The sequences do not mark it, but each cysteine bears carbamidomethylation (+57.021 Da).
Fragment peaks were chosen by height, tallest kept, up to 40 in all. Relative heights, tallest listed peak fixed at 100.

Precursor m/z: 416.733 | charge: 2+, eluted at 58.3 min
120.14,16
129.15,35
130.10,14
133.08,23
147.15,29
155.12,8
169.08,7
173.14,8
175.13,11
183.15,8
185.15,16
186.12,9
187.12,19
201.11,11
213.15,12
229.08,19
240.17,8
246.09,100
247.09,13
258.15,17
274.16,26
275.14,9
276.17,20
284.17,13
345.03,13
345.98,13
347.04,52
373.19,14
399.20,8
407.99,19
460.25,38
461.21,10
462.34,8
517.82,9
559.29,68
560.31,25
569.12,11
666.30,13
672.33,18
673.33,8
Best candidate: CLVLAEK - very strong
Chemical formula: C36H65N9O11S
Cleavages seen: 6 of 6
Protein match: Midasin (Mdn1, A2ANY6)
Residues: 1485-1491
Taxon: Mus musculus
Precursor neutral mass: 831.451 Da
Assigned peaks:
- a2, 246.09
- y5, 559.29
- y3, 347.04
- y4, 460.25
- y1-H2O, 129.15
- y1, 147.15
- b2, 274.16
- y5 13C, 560.31
- a1, 133.08
- y2, 276.17
- p-H2O++, 407.99
- y6, 672.33
- y2-H2O, 258.15
- b3, 373.19
- y4 13C, 461.21
- y6 13C, 673.33

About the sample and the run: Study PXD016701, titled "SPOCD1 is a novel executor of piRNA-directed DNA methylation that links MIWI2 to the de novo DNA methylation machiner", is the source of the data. The sample originates from Mus musculus. Sample conditions: material: foetal testis; time: embryonic day 16.5; genotype: Spocd1 HA-tagged (Spocd1HA/+); treatment: benzonase; extract: anti-HA immunoprecipitation. Proteins were cut into peptides with trypsin. The peptide ions were fragmented by HCD; the mass spectrometer was Orbitrap Fusion Lumos. Fragment m/z values are accurate only to about 0.5.